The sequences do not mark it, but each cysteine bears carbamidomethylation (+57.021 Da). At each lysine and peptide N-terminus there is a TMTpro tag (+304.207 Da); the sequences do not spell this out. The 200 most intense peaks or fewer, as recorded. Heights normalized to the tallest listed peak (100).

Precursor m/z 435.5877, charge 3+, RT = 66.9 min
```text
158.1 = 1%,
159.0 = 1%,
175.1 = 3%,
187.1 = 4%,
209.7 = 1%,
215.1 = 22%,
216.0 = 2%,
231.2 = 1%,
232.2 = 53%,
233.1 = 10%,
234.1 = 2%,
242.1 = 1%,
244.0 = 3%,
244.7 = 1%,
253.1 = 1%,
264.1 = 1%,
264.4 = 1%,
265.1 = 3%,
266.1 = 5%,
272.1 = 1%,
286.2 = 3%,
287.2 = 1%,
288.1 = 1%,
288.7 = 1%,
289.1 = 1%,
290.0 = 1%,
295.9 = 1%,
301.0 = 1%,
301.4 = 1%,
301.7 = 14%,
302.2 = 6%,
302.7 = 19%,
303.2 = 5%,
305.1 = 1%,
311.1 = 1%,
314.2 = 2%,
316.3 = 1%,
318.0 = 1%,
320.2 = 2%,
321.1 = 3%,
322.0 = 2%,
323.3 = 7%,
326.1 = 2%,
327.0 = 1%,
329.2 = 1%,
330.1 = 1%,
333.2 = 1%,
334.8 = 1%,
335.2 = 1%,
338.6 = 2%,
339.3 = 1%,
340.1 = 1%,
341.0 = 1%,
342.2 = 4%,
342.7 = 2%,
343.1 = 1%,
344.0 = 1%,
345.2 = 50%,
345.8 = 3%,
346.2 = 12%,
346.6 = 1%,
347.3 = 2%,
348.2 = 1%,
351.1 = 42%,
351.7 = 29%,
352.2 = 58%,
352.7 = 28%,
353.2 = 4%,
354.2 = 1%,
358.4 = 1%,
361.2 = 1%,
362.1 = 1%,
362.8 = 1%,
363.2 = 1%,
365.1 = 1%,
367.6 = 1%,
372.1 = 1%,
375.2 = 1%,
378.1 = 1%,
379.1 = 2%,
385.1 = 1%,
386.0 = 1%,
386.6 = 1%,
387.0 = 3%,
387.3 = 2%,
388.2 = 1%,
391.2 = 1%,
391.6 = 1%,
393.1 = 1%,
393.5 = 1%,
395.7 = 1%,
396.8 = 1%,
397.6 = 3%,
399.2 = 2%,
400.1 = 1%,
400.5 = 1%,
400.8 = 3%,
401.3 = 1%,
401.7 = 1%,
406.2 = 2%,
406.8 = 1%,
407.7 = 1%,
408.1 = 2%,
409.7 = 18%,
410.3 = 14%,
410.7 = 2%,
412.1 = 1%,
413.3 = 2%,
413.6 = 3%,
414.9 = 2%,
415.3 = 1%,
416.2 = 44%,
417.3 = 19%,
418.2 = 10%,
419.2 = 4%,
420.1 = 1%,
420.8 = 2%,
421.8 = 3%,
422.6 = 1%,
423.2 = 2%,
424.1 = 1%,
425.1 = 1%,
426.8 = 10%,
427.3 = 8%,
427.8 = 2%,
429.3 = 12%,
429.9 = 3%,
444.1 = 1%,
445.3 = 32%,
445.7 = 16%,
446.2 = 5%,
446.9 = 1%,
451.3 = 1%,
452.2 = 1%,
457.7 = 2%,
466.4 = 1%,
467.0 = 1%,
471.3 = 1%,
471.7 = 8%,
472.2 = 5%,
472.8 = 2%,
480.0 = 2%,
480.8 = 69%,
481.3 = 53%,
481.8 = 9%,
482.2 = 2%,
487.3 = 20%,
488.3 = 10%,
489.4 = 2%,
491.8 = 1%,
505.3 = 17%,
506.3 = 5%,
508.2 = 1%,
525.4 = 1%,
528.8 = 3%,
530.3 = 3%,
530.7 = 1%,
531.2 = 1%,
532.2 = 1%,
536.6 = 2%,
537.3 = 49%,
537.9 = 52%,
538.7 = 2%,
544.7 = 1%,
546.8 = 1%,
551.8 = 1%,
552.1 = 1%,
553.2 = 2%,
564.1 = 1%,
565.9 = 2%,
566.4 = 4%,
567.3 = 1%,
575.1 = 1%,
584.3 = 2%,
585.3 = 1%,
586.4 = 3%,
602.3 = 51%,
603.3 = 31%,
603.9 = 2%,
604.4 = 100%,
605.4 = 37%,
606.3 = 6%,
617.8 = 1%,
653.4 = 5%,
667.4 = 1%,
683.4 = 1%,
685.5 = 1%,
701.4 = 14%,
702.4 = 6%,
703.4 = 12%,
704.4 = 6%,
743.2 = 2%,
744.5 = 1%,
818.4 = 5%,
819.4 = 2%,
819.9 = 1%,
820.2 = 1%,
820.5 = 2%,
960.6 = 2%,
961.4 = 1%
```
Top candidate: EAVVDAALGR (0.99)
Modifications: only the fixed ones; Elemental formula: C50[13C]7H98N14[15N]2O18; Monoisotopic mass: 1303.7421 Da; Precursor error: -0.6 ppm; Bond coverage: 8 of 9; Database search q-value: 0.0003; Protein match: Beta-glucosidase (KY5_2472c, A0A291Q6S7); Stretches of unproven order: E1-A2
Annotated peaks:
m/z 175.1: y1
m/z 215.1: y2-NH3
m/z 232.2: y2
m/z 301.7: y6^2
m/z 302.7: b3^2
m/z 345.2: y3
m/z 351.1: y7^2
m/z 409.7: b5^2
m/z 416.2: y4
m/z 427.3: y9-H2O^2
m/z 445.3: b6^2
m/z 480.8: b7^2
m/z 487.3: y5
m/z 505.3: b2
m/z 506.3: b2 13C
m/z 537.3: b8^2
m/z 565.9: b9^2
m/z 586.4: b3-H2O
m/z 602.3: y6
m/z 604.4: b3
m/z 605.4: b3 13C
m/z 701.4: y7
m/z 702.4: y7 13C
m/z 703.4: b4
m/z 704.4: b4 13C
m/z 818.4: b5
m/z 819.4: b5 13C

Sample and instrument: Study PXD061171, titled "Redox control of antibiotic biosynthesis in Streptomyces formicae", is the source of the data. This one is from Streptomyces formicae. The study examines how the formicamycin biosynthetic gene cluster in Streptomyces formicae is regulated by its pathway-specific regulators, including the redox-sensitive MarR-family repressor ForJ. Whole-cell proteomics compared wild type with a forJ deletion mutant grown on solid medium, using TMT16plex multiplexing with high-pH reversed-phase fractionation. Conditions of this sample: material: whole-cell biomass; medium: SFM agar; time: 5 days growth. Protein cleavage by trypsin. Fragment spectra were generated by CID and measured on Orbitrap Eclipse. Fragments were measured at unit resolution, so match them within 0.5 m/z.